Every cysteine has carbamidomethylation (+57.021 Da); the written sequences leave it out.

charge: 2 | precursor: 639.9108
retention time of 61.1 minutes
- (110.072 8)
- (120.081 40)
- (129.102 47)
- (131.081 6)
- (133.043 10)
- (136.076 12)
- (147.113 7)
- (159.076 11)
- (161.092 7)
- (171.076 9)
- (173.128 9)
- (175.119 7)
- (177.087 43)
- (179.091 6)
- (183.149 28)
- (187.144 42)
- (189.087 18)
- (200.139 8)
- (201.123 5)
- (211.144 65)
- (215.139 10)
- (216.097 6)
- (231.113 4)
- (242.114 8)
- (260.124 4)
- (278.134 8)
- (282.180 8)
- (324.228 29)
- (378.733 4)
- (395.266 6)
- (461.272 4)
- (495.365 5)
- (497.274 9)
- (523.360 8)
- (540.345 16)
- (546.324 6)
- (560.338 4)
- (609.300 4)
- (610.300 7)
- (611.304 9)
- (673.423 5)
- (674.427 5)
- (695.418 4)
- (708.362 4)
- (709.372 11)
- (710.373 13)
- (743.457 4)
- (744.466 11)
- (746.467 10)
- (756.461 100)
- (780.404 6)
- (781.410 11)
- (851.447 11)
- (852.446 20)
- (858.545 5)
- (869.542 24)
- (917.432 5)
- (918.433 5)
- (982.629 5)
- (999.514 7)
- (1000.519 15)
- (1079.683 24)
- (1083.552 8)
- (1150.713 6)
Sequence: KAPIIPISAQLK (confidence 0.99)
Mods: none; Chemical formula: C60H107N15O15; Calculated mass: 1277.8071 Da; Bonds covered: 7 of 11; Protein: Eukaryotic translation initiation factor 2 subunit gamma (A0A0F7SUW6); Location: 215-226; Taxon: Phaffia rhodozyma; Observed mass: 1277.807 Da
Fragment ions: 129.102 = y1-H2O | 147.113 = y1 | 200.139 = b2 | 282.180 = internal-API | 324.228 = internal-PII | 378.733 = y7^2 | 395.266 = internal-APII | 495.365 = a5 | 497.274 = internal-PISAQ | 523.360 = b5 | 540.345 = y10^2 | 546.324 = y5 | 756.461 = y7 | 869.542 = y8 | 982.629 = y9 | 1079.683 = y10 | 1150.713 = y11

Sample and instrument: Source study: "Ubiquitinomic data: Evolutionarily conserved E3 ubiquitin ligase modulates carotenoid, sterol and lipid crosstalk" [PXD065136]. Sample source (organism): Phaffia rhodozyma. Conditions of this sample: strain: CBS 6938; material: cells; time: 12 h culture; extract: K-ε-GG ubiquitin remnant peptide enrichment. The proteins were cleaved with trypsin. Instrument: Q Exactive HF-X; fragmentation: HCD.